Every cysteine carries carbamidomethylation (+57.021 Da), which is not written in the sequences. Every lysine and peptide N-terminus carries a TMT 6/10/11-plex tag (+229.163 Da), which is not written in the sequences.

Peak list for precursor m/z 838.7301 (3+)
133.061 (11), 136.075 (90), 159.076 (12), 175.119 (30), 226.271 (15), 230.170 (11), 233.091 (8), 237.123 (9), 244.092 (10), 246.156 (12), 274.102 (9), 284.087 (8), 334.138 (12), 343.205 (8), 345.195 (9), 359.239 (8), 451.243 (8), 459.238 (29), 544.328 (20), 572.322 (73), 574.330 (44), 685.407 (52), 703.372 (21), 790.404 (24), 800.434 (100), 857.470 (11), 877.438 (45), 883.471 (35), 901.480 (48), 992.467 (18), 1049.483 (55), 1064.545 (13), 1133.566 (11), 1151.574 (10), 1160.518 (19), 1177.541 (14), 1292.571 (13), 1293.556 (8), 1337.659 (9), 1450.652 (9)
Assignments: 175.12 (y1 +R), 246.16 (y2 +A), 359.24 (y3 +L), 574.33 (y6 +GGT), 703.37 (y7 +E), 790.40 (y8 +S), 877.44 (y9 +S), 992.47 (y10 +D), 1049.48 (y11 +G), 1177.54 (y12 +Q), 1292.57 (y13 +D), 345.20 (b1 +D), 459.24 (b2 +N), 572.32 (b3 +L), 685.41 (b4 +L), 800.43 (b5 +D), 901.48 (b6 +T), 1064.55 (b7 +Y), 1151.57 (b8 +S), 1160.52 (y12-NH3), 883.47 (b6-H2O), 1133.57 (b8-H2O), 544.33 (a3), 159.08 (SA internal), 244.09 (DQ internal), 274.10 (SAD internal), 136.08 (Y immonium), 230.17 (cleaved tag)
Match: DNLLDTYSADQGDSSEGGTLAR [99%]
PTMs: only the fixed ones
Elemental formula: C100[13C]4H165N28[15N]O43
Bond coverage: 19 of 21
Source protein: Sulfhydryl oxidase 2 (QSOX2, Q6ZRP7)
Protein positions: 565-586
Taxon: Homo sapiens
Precursor neutral mass: 2513.168 Da
Stretches of unproven order: G17-T19

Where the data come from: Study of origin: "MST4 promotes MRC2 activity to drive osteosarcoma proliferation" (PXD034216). Species of origin: Homo sapiens. Recorded for this sample: strain: SaOS-2; material: osteosarcoma cells; tmt mix: MST4 overexpression and empty vector control, three replicates each. The enzyme used for digestion was trypsin. Precursors were fragmented using HCD; instrument: Orbitrap Fusion.